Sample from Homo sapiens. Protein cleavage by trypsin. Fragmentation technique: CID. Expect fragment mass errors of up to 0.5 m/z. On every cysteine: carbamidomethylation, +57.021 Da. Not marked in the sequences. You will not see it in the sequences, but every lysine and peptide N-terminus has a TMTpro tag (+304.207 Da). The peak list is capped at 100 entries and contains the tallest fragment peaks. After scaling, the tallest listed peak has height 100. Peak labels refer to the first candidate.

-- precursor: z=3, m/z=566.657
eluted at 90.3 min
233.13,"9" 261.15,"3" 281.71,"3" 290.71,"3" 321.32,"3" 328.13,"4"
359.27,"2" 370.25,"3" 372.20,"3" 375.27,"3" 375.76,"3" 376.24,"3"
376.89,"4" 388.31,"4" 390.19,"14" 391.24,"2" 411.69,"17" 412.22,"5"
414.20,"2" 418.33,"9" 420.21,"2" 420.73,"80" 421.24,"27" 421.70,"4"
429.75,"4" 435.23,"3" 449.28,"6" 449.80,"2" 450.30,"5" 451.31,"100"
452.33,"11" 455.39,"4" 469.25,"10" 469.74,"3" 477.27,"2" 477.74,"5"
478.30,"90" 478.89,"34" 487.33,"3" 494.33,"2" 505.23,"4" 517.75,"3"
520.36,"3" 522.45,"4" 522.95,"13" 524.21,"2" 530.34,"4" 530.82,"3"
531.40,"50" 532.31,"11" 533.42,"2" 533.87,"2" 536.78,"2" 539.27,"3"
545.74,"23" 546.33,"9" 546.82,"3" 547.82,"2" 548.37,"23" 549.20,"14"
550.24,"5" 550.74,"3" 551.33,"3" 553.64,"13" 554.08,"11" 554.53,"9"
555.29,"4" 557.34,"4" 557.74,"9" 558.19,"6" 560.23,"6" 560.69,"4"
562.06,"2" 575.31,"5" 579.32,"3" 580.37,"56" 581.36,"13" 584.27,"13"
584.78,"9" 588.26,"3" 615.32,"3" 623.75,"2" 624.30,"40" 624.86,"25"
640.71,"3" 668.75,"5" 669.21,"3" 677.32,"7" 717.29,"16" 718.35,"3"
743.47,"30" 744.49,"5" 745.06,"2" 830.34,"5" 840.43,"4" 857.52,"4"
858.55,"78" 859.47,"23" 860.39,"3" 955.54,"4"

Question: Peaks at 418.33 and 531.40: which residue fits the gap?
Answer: Delta = 113.07; match: leucine or isoleucine (L/I) (residue mass 113.08).

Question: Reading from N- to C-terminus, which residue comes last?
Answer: K, lysine.

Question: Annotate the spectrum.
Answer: 418.33 b1 | 420.73 y4(2+) | 451.31 y1 | 452.33 y1 isotope | 469.25 b6-H2O(2+) or y5-H2O(2+) | 478.30 y5(2+) or b6(2+) | 531.40 b2 | 532.31 b2 isotope | 580.37 y2 | 581.36 y2 isotope | 584.27 y7(2+) | 624.30 b8(2+) | 743.47 y3 or b4 | 858.55 b5 | 859.47 b5 isotope

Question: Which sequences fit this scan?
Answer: LLPDDPYEK
Estimated probability: 99%

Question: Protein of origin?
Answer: Glutathione S-transferase omega-1 (GSTO1, P78417), residues 102 to 110.

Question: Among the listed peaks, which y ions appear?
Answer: y1, y2, y4 and y7.

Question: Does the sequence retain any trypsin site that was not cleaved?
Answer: Zero.